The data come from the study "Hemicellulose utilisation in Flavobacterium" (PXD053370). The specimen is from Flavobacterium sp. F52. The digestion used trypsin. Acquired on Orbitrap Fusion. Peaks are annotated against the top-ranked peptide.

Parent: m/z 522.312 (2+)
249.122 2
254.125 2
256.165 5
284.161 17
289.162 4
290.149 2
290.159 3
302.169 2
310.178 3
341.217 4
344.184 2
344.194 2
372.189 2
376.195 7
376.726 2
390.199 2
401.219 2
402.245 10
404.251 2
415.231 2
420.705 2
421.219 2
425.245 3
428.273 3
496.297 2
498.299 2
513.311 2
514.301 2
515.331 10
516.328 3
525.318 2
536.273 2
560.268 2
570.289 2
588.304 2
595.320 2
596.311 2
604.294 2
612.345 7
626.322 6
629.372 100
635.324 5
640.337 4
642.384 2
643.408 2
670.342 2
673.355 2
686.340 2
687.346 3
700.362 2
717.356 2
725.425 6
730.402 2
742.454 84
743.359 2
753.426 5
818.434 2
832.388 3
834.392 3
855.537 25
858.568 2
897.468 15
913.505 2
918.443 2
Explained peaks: [(289.162, "y2"), (402.245, "y3"), (515.331, "y4"), (629.372, "y5"), (742.454, "y6"), (855.537, "y7"), (428.273, "y7^2"), (302.169, "b3"), (642.384, "b6"), (498.299, "y4-NH3"), (612.345, "y5-NH3"), (725.425, "y6-NH3"), (284.161, "b3-H2O"), (513.311, "p-H2O^2"), (341.217, "IIN internal")]
Candidate: STIINLLNR
Assignment confidence: near certain
Backbone bonds with an ion: 6 of 8 | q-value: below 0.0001 | Residues the ladder does not order: S1-T2, N8-R9